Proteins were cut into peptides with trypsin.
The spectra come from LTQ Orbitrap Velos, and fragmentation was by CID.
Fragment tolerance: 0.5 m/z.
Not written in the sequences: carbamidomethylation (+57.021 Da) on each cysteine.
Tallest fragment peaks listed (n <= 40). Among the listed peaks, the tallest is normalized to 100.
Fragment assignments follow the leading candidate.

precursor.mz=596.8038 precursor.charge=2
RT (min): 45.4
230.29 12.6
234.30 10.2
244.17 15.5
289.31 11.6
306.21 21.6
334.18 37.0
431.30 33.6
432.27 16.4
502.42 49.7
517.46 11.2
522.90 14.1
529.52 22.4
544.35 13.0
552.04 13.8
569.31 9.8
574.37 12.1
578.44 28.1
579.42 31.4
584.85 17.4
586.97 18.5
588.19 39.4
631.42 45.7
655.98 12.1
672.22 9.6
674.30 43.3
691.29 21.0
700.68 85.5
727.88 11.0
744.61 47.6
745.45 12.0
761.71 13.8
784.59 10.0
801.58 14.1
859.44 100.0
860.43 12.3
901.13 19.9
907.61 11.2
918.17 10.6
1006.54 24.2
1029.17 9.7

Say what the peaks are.
431.30: y4
502.42: y5 +A
631.42: y6 +E
744.61: y7 +L
859.44: y8 +D
1006.54: y9 +F
334.18: b2 +WF
691.29: b5 +DLE
544.35: b4-H2O
306.21: a2
588.19: parent-H2O²⁺
745.45: y7+i
860.43: y8+i

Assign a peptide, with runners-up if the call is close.
#1 WFDLEAGVQK [99%]

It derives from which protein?
CN hydrolase domain-containing protein (BN1708_004875, A0A0G4M441), residues 27 to 36 (not unique: other genes encoding it, 4).

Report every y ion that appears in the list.
y4, y5, y6, y7, y8 and y9.